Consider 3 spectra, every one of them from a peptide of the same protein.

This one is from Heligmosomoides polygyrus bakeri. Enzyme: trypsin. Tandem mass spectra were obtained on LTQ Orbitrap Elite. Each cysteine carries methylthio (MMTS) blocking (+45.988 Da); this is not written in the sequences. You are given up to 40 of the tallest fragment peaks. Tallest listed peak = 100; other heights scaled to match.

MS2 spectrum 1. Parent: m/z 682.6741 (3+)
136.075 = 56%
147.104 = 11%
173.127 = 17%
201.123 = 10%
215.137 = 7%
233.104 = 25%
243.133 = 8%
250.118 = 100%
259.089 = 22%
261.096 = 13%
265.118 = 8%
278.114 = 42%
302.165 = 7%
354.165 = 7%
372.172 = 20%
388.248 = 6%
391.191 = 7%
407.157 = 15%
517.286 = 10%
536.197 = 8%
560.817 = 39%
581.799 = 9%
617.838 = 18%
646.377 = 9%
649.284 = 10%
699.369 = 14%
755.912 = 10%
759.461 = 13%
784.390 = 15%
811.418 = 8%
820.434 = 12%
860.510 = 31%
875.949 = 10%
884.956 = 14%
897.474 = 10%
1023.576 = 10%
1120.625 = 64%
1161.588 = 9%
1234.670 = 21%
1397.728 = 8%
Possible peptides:
1. NYEELYNPYTLEELKK (confidence 0.99)
Explained peaks:
m/z 646.377: y_5
m/z 759.461: y_6
m/z 860.510: y_7
m/z 1023.576: y_8
m/z 1120.625: y_9
m/z 560.817: y_9++
m/z 1234.670: y_10
m/z 617.838: y_10++
m/z 1397.728: y_11
m/z 699.369: y_11++
m/z 755.912: y_12++
m/z 820.434: y_13++
m/z 884.956: y_14++
m/z 278.114: b_2
m/z 407.157: b_3
m/z 536.197: b_4
m/z 649.284: b_5
m/z 875.949: y_14-H2O++
m/z 250.118: a_2
m/z 215.137: TL internal
m/z 243.133: EL internal
m/z 265.118: YT internal
m/z 136.075: imm Y

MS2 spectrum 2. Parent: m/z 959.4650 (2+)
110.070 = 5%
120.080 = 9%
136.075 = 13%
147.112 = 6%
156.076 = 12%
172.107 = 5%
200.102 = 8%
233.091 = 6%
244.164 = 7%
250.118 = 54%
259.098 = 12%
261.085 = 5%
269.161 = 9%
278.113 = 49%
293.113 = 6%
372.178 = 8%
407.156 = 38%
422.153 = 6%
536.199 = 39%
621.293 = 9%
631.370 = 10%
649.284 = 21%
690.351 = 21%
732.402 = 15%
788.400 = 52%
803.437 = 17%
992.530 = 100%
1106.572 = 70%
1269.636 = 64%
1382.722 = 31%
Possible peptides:
1. NYEELYNPYTLEELK (confidence 0.90)
Explained peaks:
m/z 147.112: y_1
m/z 631.370: y_5
m/z 992.530: y_8
m/z 1106.572: y_9
m/z 1269.636: y_10
m/z 1382.722: y_11
m/z 278.113: b_2
m/z 407.156: b_3
m/z 536.199: b_4
m/z 649.284: b_5
m/z 261.085: b_2-NH3
m/z 250.118: a_2
m/z 621.293: a_5
m/z 293.113: YE internal
m/z 372.178: EEL internal
m/z 422.153: YEE internal
m/z 136.075: imm Y

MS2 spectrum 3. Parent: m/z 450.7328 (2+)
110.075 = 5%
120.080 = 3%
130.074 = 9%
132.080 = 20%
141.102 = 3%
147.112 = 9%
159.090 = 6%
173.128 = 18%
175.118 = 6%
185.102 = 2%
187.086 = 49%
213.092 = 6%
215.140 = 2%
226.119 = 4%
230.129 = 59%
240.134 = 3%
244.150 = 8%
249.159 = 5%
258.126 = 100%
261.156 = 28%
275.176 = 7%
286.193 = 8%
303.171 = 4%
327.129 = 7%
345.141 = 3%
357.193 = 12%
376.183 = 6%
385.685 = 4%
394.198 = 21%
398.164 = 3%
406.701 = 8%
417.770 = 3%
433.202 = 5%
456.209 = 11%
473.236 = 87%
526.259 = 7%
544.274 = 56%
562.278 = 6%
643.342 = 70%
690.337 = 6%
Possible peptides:
1. AWVAPDNK (confidence 0.99)
Explained peaks:
m/z 147.112: y_1
m/z 261.156: y_2
m/z 376.183: y_3
m/z 473.236: y_4
m/z 544.274: y_5
m/z 643.342: y_6
m/z 258.126: b_2
m/z 357.193: b_3
m/z 456.209: y_4-NH3
m/z 526.259: y_5-H2O
m/z 406.701: y_7-NH3++
m/z 230.129: a_2
m/z 327.129: PDN internal
m/z 159.090: imm W

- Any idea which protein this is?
  Peptidase_M13_N domain-containing protein (HPBE_LOCUS7969, A0A3P7XJ53).

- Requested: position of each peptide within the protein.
  AWVAPDNK (213-220), NYEELYNPYTLEELK (305-319), NYEELYNPYTLEELKK (305-320).

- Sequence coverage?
  Coverage 5% (24/531 residues).